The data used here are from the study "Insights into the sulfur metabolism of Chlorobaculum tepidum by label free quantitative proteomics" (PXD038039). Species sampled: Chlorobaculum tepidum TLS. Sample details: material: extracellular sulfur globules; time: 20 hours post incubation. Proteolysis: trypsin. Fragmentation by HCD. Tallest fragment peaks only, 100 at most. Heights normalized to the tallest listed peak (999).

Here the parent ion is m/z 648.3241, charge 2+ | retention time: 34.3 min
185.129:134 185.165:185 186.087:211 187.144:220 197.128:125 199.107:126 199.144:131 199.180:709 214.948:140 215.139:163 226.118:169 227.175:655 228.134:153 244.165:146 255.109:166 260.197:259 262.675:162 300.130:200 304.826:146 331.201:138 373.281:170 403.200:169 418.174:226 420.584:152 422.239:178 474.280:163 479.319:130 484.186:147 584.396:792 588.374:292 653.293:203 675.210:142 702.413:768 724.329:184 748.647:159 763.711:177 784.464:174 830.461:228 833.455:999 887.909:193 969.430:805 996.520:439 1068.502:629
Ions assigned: y(2) 260.197 | y(3) 373.281 | y(5) 588.374 | y(6) 702.413 | y(7) 833.455 | y(8) 996.520 | b(3) 186.087 | b(4) 300.130
Proposed peptides:
1) AGGNYMNSQLIK (confidence 99%)
PTMs: none; Share of listed intensity explained: 28%; Bonds covered: 7 of 11; Protein's organism: Chlorobaculum tepidum; Observed mass: 1294.634 Da; Stretches of unproven order: A1-G3, S8-Q9, I11-K12